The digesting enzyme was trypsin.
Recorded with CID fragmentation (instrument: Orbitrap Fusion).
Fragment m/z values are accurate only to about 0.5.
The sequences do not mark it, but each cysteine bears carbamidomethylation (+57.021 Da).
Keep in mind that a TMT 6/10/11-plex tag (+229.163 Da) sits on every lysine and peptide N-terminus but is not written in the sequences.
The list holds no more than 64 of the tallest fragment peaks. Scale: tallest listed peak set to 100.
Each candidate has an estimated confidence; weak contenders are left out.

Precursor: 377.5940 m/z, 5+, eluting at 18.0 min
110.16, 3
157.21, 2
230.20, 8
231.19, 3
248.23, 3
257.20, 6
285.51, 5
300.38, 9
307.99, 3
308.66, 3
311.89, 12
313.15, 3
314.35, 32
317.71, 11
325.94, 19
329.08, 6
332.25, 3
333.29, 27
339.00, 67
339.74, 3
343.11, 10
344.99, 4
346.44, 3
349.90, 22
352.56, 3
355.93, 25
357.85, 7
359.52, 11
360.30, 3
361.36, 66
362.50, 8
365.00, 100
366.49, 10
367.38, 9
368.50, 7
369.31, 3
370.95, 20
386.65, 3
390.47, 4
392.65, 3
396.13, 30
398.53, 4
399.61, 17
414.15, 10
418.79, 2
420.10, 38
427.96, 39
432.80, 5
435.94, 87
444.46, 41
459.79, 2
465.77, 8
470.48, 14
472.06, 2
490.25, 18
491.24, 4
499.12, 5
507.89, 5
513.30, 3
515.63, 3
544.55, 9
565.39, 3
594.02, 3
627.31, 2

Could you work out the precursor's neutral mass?
1882.934 Da, the result of (m/z minus 1.00728) times 5.

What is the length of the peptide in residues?
12 amino acid residues.

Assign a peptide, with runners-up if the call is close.
IFHAGDCGM[Oxidation]HHK
Confidence: very high, 99%

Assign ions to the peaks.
[(513.30, "y2"), (325.94, "y3++"), (427.96, "y5++"), (339.00, "y6+++"), (565.39, "y7++"), (420.10, "y9+++"), (343.11, "b1"), (490.25, "b2"), (627.31, "b3"), (314.35, "b3++"), (349.90, "b4++"), (435.94, "b6++"), (544.55, "b8++"), (110.16, "H immonium"), (491.24, "b2 M+1")]

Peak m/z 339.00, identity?
It is y6+++ at m/z 339.00: the last 6 residues (CGMHHK), charge 3+.

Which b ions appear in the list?
b1, b2, b3, b4, b6 and b8.

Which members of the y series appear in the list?
y2, y3, y5, y6, y7 and y9.

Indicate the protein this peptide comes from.
Alpha-1,6-mannosyl-glycoprotein 2-beta-N-acetylglucosaminyltransferase (MGAT2, Q10469), residues 372 to 383.